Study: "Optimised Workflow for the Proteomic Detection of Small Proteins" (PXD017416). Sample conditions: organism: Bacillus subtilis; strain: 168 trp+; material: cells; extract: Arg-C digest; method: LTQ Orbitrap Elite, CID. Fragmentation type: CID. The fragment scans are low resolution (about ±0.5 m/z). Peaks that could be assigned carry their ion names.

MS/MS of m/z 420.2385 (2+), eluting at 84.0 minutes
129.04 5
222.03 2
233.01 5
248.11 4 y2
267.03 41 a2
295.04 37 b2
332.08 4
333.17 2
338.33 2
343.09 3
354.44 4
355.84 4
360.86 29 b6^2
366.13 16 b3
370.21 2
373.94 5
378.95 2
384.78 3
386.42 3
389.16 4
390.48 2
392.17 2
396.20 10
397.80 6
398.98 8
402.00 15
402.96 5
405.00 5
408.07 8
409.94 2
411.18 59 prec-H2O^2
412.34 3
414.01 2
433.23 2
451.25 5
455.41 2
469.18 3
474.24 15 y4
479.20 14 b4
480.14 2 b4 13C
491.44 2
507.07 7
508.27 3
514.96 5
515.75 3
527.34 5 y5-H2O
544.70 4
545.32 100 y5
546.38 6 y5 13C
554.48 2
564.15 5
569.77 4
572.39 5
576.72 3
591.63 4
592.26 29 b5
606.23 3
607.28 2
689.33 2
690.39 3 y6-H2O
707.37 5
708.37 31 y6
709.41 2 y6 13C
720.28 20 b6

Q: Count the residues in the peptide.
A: Length: 7 residues.

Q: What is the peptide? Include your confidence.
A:
#1 MYAIIKT (confidence 0.99)

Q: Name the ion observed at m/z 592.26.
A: The annotation at m/z 592.26 is b5, which stands for the first 5 residues (MYAII), charge 1+.

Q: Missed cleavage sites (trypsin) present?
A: 1 altogether: after K6.